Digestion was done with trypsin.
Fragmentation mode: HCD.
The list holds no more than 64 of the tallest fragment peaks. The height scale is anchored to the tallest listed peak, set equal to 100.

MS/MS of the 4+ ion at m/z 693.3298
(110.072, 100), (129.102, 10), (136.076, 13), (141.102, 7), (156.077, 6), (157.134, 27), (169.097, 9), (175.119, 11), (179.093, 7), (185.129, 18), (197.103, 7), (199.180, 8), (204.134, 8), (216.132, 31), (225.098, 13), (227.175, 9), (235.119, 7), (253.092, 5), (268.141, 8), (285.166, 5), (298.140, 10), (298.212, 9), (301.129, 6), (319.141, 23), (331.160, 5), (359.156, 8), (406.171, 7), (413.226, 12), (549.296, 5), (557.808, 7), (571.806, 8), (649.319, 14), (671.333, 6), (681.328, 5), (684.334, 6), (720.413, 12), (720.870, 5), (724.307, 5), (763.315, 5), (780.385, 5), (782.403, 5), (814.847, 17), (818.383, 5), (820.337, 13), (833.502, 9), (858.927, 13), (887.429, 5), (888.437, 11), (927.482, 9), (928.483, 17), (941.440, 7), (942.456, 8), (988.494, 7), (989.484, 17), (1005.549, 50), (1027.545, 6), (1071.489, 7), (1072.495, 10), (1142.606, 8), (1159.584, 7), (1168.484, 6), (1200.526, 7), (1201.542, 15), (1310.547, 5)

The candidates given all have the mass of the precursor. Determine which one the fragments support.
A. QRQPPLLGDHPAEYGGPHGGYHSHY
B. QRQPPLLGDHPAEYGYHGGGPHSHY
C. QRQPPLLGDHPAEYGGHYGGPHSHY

A, namely QRQPPLLGDHPAEYGGPHGGYHSHY. Matched b and y ions per candidate: 14 for A, 11 for B and 12 for C.

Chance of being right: 98%
Peak annotations: 110.07 imm H, 136.08 imm Y, 141.10 internal PA-CO, 169.10 internal PA, 197.10 internal HS-CO, 199.18 internal LL-CO, 225.10 internal HS, 227.18 internal LL, 235.12 internal HP, 253.09 internal DH, 268.14 b2-NH3, 285.17 b2, 298.14 internal PAE, 301.13 y2-H2O, 319.14 y2, 406.17 y3, 413.23 b3, 571.81 b10(2+), 720.41 b6, 763.32 y6, 814.85 y15(2+), 820.34 y7, 833.50 b7, 858.93 b16(2+), 1005.55 b9, 1142.61 b10, 1168.48 y11